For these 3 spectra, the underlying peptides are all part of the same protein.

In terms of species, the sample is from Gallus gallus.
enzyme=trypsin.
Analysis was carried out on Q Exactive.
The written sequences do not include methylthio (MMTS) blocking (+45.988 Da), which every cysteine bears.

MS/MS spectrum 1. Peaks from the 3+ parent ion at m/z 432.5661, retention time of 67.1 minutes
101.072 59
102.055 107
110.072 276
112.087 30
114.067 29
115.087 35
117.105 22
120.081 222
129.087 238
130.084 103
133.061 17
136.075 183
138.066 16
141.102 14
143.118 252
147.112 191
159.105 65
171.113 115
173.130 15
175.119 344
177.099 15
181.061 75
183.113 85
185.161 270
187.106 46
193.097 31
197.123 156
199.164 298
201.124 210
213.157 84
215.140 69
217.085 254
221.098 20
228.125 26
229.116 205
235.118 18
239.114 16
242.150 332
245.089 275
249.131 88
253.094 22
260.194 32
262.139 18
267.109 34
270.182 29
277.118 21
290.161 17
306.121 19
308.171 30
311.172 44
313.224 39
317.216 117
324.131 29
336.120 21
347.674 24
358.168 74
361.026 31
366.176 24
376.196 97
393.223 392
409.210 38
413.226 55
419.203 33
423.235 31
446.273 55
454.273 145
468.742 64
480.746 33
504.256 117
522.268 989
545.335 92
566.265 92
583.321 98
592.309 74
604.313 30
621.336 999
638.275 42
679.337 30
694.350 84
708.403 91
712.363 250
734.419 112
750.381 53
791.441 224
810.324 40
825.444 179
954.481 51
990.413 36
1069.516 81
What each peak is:
147.112	y1
260.194	y2
317.216	y3
454.273	y4
583.321	y5
712.363	y6
825.444	y7
413.226	y7++
954.481	y8
1069.516	y9
130.084	y1-NH3
694.350	y6-H2O
347.674	y6-H2O++
468.742	y8-H2O++
102.055	imm. E
110.072	imm. H
ID: ILDEIEEHGIK (99%)

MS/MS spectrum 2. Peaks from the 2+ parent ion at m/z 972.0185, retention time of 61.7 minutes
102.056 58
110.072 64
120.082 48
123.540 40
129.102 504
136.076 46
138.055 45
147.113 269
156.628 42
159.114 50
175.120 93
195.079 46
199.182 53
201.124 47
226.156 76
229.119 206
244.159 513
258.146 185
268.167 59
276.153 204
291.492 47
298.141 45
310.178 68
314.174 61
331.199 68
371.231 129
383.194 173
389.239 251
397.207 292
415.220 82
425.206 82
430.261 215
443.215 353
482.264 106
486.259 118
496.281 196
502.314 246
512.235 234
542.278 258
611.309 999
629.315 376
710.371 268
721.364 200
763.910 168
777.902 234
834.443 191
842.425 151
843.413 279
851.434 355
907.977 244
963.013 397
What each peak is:
147.113	y1
276.153	y2
389.239	y3
851.434	y14++
907.977	y15++
371.231	b3
486.259	b4
843.413	b7
721.364	b12++
777.902	b13++
834.443	b14++
129.102	y1-H2O
258.146	y2-H2O
842.425	y14-H2O++
963.013	p-H2O++
102.056	imm. E
ID: KIEDEEVNKDQILLEK (99%)

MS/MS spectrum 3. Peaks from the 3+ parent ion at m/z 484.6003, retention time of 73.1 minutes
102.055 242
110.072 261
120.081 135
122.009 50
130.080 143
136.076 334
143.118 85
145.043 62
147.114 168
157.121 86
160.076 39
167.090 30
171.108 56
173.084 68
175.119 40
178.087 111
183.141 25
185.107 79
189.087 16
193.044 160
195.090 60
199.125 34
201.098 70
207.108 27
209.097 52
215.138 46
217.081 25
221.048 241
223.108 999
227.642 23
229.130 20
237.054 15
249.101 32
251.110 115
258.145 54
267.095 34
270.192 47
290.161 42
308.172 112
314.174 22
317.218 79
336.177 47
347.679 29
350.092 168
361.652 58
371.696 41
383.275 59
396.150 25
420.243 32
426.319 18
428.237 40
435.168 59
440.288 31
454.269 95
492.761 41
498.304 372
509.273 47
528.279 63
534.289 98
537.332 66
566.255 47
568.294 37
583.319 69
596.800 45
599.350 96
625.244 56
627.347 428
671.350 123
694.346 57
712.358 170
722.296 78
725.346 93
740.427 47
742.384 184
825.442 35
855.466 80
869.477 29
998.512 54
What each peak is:
147.114	y1
317.218	y3
454.269	y4
227.642	y4++
583.319	y5
712.358	y6
825.442	y7
270.192	b2
383.275	b3
498.304	b4
627.347	b5
314.174	b5++
740.427	b6
869.477	b7
998.512	b8
568.294	b9++
596.800	b10++
694.346	y6-H2O
347.679	y6-H2O++
599.350	a5
308.172	int(HGI)
396.150	int(EEH)
102.055	imm. E
110.072	imm. H
ID: RILDEIEEHGIK (99%)
Likely also present: SYCAEIAHNVSSK [z=3] - y4 420.243, y5 534.289, y6 671.350, y7 742.384, y8 855.466

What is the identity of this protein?
Septin (SEPTIN2, A0A8V1A0E1).

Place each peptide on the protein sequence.
RILDEIEEHGIK (198-209), ILDEIEEHGIK (199-209), KIEDEEVNKDQILLEK (310-325).

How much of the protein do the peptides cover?
The peptides include 28 of the 374 residues of the protein (7%).